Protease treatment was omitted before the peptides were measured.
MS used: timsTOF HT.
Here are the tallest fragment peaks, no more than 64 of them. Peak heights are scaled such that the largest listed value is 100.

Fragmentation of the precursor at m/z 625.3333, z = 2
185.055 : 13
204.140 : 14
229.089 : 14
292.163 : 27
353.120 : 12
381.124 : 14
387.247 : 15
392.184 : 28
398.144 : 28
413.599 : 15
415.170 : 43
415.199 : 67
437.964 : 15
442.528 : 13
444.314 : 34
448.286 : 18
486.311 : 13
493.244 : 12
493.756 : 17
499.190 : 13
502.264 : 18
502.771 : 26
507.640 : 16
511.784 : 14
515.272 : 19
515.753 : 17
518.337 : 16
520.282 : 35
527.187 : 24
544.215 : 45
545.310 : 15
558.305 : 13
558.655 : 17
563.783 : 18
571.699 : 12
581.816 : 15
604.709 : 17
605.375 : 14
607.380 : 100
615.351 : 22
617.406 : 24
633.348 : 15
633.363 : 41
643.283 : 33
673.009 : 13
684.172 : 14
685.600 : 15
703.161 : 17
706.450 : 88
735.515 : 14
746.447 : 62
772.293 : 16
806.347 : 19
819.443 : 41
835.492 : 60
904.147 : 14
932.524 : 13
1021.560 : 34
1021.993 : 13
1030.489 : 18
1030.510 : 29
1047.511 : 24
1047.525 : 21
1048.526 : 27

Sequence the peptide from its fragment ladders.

Precursor (2+) at m/z 625.3333: neutral mass 1248.652 Da.

Reading the y ions from the C-terminus, with water plus a proton (19.018) as the start:
y ion 444.314: +425.296 = a stretch that the mass alone does not identify
y ion 607.380: +163.066 = Y
y ion 706.450: +99.070 = V
y ion 835.492: +129.042 = E
y ion 1021.560: +186.068 = W
Between the last y ion and the whole peptide (MH+): 228.10 = maybe D + L/I, or E + V, or M + P, or N + N; order not shown

b series from the N-terminal end, starting value H+ (1.007):
b ion 415.170: +414.163 = a stretch that the mass alone does not identify
b ion 544.215: +129.045 = E
b ion 643.283: +99.068 = V
b ion 806.347: +163.064 = Y
b ion 1047.525: +241.178 = maybe K + L/I; order not shown
Subtracting water and the last b ion from MH+: 184.12 = maybe A + L/I; order not shown

That gives [gap 228.10]WEVY[gap 241.178][gap 184.12]; these steps do not settle the rest.

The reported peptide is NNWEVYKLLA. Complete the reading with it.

The gap of 228.10 is NN, calculated 228.086.
The gap of 241.178 is KL, calculated 241.179.
The gap of 184.12 is LA, calculated 184.121.
Whole peptide: calculated 1248.650 Da, measured 1248.652.

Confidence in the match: 99%
Peak assignments: 392.18 -> internal-EVY, 398.14 -> b3-17, 415.17 -> b3, 415.20 -> internal-WEV, 444.31 -> y4, 502.77 -> y8-17^2+, 515.75 -> b8-17^2+, 518.34 -> internal-YKLL, 527.19 -> b4-17, 544.22 -> b4, 607.38 -> y5, 643.28 -> b5, 706.45 -> y6, 806.35 -> b6, 835.49 -> y7, 1021.56 -> y8, 1030.49 -> b8-17, 1047.53 -> b8